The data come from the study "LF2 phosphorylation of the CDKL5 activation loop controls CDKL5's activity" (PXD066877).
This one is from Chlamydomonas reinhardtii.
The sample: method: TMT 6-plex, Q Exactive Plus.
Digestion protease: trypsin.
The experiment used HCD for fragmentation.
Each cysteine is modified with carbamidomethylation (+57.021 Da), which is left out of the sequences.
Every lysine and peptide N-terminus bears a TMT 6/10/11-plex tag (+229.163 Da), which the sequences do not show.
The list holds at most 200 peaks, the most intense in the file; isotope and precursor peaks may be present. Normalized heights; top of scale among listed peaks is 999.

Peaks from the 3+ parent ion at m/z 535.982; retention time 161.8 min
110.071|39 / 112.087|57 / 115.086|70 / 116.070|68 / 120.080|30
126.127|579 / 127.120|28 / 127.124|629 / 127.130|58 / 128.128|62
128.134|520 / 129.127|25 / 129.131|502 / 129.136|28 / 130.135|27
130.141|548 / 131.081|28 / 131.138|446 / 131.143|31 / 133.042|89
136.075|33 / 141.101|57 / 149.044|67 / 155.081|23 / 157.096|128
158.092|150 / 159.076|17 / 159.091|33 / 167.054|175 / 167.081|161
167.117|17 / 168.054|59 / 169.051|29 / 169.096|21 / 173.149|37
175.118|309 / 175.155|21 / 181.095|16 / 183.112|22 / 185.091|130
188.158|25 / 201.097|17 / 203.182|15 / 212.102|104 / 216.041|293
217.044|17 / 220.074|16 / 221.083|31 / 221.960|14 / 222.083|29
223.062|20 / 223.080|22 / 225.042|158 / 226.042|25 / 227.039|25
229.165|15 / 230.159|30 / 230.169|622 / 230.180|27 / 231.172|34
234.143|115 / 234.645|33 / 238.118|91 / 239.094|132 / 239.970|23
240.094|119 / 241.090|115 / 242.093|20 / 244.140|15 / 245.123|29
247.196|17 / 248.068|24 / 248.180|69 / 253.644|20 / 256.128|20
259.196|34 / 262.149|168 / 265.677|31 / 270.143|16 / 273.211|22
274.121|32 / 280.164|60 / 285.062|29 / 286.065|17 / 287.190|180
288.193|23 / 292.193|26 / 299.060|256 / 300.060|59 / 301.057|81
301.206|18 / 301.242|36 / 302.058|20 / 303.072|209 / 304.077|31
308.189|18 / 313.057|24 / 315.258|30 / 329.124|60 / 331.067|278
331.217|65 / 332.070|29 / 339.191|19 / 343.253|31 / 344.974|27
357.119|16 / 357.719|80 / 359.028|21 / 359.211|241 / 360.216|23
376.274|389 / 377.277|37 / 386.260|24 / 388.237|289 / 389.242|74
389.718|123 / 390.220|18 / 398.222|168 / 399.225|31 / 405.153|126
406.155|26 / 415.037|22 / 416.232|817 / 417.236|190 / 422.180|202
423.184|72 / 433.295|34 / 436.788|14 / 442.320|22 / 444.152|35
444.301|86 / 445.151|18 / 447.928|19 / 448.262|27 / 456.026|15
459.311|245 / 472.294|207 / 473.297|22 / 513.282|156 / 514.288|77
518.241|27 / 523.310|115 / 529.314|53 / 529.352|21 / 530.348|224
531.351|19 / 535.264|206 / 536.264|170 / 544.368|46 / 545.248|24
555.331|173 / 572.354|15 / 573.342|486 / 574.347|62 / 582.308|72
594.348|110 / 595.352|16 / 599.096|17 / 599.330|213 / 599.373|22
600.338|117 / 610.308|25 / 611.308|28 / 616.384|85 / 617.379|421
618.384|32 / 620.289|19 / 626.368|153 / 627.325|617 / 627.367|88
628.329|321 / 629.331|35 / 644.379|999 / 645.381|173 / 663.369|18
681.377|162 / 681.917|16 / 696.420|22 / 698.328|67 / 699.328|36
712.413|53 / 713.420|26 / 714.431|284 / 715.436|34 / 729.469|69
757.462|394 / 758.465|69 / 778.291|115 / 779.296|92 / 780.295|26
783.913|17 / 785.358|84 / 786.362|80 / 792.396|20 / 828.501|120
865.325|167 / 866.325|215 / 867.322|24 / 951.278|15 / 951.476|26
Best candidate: EITALAPSAM[Oxidation]K
Confidence: secure, 99%
PTMs: oxidation on M10 | Formula: C65[13C]8H126N14[15N]2O21S | Calculated monoisotopic mass: 1604.9213 Da | Intensity explained: 52% | Cleavages seen: 10 of 10 | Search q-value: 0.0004 | Observed mass: 1604.924 Da | Residues whose order the peaks leave open: none
Fragment assignments: 126.127 [reporter], 127.120 [reporter], 127.124 [reporter], 127.130 [reporter], 128.128 [reporter], 128.134 [reporter], 129.127 [reporter], 129.131 [reporter], 129.136 [reporter], 130.135 [reporter], 130.141 [reporter], 131.138 [reporter], 131.143 [reporter], 230.169 [cleaved tag], 231.172 [cleaved tag+i], 238.118 [internal-APS-H2O], 253.644 [y2-NH3(2+)], 256.128 [internal-APS], 331.217 [a1], 357.719 [y5-CH4SO(2+)], 359.211 [b1], 360.216 [b1+i], 376.274 [y1], 377.277 [y1+i], 389.718 [y5(2+)], 390.220 [y5(2+)+i], 416.232 [y6-H2O(2+)], 444.301 [a2], 459.311 [y2-CH4SO], 472.294 [b2], 473.297 [b2+i], 523.310 [y2], 530.348 [y3-CH4SO], 531.351 [y3-CH4SO+i], 555.331 [b3-H2O], 573.342 [b3], 574.347 [b3+i], 594.348 [y3], 595.352 [y3+i], 616.384 [a4], 617.379 [y4-CH4SO], 618.384 [y4-CH4SO+i], 626.368 [b4-H2O], 627.367 [b4-H2O+i], 644.379 [b4], 645.381 [b4+i], 663.369 [y4-H2O], 681.377 [y4], 714.431 [y5-CH4SO], 715.436 [y5-CH4SO+i], 729.469 [a5], 757.462 [b5], 758.465 [b5+i], 828.501 [b6]